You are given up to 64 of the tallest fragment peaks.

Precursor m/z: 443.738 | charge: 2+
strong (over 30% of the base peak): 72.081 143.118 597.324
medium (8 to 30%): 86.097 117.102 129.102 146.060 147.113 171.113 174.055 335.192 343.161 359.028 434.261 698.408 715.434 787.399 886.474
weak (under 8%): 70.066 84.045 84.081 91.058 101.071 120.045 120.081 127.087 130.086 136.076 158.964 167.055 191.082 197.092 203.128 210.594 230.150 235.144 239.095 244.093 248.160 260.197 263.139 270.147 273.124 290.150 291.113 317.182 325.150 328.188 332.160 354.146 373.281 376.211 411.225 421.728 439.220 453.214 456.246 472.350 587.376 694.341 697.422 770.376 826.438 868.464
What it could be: {"VW[Trp->Kynurenin]YVSTK": "90%"}
Modified residues: oxidation to kynurenine on W2
Calculated monoisotopic mass: 885.4596 Da
Bonds covered: 6 of 6
Order taken from the database: none
Explained peaks:
m/z 72.081: V immonium
m/z 84.081: K-NH3 immonium
m/z 129.102: y1-H2O
m/z 130.086: y1-NH3
m/z 136.076: Y immonium
m/z 147.113: y1
m/z 230.150: y2-H2O
m/z 235.144: internal-YV-CO
m/z 248.160: y2
m/z 263.139: internal-YV
m/z 290.150: b2
m/z 317.182: y3-H2O
m/z 335.192: y3
m/z 354.146: internal-W[Trp->Kynurenin]Y
m/z 434.261: y4
m/z 453.214: b3
m/z 597.324: y5
m/z 770.376: y6-NH3
m/z 787.399: y6

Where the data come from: The analysed material came from Nitrososphaera viennensis EN76. Proteins were proteolysed with trypsin. Instrument for these spectra: Q Exactive HF. The peak lists were processed by MaxQuant, which moves fragments of known charge to their 1+ m/z.